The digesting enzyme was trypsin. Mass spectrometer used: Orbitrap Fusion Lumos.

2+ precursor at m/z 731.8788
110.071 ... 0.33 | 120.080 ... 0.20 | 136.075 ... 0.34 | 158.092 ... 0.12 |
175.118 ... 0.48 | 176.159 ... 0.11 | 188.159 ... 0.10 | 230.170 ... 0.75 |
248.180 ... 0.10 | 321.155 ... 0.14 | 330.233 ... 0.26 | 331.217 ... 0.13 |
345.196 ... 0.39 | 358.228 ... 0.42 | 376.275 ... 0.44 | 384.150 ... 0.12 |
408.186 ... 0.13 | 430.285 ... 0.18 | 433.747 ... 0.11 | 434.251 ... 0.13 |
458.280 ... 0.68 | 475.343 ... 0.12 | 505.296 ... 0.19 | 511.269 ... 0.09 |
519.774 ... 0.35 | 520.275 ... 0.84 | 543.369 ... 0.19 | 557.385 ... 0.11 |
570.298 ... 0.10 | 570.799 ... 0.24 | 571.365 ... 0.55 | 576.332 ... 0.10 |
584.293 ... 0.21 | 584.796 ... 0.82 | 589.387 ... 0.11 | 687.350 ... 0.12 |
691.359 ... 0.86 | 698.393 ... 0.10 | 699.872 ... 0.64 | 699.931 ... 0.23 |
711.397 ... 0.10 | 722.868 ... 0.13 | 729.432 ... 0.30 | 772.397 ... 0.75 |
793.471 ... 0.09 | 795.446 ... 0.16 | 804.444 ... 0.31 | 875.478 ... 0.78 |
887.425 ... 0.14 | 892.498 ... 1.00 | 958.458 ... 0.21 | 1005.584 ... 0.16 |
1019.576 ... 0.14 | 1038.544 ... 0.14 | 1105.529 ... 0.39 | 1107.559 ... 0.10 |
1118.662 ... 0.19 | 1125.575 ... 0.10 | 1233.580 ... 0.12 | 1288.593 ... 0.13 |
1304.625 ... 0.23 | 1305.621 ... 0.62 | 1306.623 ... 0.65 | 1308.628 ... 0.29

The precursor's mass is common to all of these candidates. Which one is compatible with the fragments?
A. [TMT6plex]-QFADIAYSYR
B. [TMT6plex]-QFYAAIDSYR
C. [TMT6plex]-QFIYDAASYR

[TMT6plex]-QFADIAYSYR, listed as A. Looking at matched b and y ions, we get 13 for A, 7 for B and 7 for C.

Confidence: very strong, 99%
Fragment annotation: b4 (691.359), b6 (875.478), whole tag (230.170), y6 (772.397), y1 (175.118), b1 (358.228), y9 (1105.529), immonium Y (136.075), b5 (804.444), a1 (330.233), y8 (958.458), immonium F (120.080), b2 (505.296), y2-NH3 (321.155), y7 (887.425), b7 (1038.544), parent-H2O++ (722.868), y3-NH3 (408.186), y1-NH3 (158.092), b3 (576.332), b8 (1125.575), b8-H2O (1107.559)